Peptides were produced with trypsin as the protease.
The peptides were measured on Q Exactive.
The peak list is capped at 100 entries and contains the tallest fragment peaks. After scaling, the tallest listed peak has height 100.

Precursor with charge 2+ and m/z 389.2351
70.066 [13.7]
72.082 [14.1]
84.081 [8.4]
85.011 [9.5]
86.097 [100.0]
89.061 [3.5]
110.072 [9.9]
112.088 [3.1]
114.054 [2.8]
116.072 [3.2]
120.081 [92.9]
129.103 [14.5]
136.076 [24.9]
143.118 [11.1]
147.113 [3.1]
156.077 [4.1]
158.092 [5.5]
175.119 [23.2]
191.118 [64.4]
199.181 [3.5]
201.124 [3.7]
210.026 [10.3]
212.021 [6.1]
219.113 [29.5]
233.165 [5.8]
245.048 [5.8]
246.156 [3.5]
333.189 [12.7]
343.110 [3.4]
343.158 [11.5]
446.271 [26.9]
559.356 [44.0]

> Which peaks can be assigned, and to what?
86.097 = Imm-L/I, 120.081 = Imm-F, 191.118 = a2, 559.356 = y5, 219.113 = b2, 446.271 = y4, 175.119 = y1, 333.189 = y3, 158.092 = y1-NH3, 201.124 = int(LS), 246.156 = y2, 112.088 = Imm-R-NH3

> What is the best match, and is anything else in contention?
AFLLSAR, fairly confident

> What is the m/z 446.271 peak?
The peak at m/z 446.271 is y4: the last 4 residues (LSAR), charge 1+.

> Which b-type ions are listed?
b2.